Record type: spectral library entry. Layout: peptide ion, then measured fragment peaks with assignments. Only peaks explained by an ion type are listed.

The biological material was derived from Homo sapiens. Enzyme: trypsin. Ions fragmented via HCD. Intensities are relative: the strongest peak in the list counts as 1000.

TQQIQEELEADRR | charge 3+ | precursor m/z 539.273
[166.114,203] [y2 2+]  [175.119,539] [y1]  [202.119,94] [a2]  [212.102,180] [b2-H2O]  [213.086,92] [b2-NH3]  [214.155,232] [internal QI-CO]  [230.113,664] [b2]  [240.098,127] [internal QE-H2O]
[242.150,209] [internal QI]  [257.124,73] [internal QQ]  [258.108,146] [internal QE]  [259.145,132] [y4 2+]  [313.208,95] [y2-H2O]  [314.193,88] [y2-NH3]  [331.219,669] [y2]  [358.171,133] [b3]
[380.208,151] [y6 2+]  [444.729,227] [y7 2+]  [500.252,84] [y4-NH3]  [509.251,266] [y8 2+]  [564.274,202] [y9-H2O 2+]  [564.767,373] [y9-NH3 2+]  [573.280,736] [y9 2+]  [629.299,177] [y5-NH3]
[629.822,815] [y10 2+]  [684.846,333] [y11-H2O 2+]  [685.339,787] [y11-NH3 2+]  [693.851,1000] [y11 2+]  [742.383,120] [y6-NH3]  [749.368,419] [y12-NH3 2+]  [1000.461,128] [y8-NH3]
Est. probability: 99%